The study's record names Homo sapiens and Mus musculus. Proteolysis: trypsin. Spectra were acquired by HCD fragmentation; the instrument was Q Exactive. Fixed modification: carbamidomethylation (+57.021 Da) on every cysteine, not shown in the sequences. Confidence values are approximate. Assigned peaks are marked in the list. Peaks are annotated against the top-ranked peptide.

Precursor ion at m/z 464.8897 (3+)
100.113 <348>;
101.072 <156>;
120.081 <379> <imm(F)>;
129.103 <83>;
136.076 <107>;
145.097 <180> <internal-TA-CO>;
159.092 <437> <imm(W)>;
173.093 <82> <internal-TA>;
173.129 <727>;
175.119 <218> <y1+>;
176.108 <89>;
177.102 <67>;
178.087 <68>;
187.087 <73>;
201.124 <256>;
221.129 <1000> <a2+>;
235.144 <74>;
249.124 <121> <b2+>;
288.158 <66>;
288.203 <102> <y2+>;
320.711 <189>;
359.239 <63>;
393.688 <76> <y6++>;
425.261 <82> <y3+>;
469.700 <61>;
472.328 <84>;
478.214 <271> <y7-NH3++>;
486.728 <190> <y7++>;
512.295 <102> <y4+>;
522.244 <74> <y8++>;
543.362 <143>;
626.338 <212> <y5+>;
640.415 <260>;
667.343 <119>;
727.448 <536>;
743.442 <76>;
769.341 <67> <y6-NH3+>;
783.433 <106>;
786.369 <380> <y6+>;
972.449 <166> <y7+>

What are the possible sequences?
* TFTAWCNSHLR (prob. 99%)

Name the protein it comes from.
Alpha-actinin-1 (ACTN1, P12814, Homo sapiens), residues 36 to 46; number of other genes with the same peptide: 7.

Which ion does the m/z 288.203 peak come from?
m/z 288.203 is y2+: the last 2 residues (LR), charge 1+.

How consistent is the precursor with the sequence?
Compared with the calculated m/z (464.8874), the error amounts to +4.9 ppm.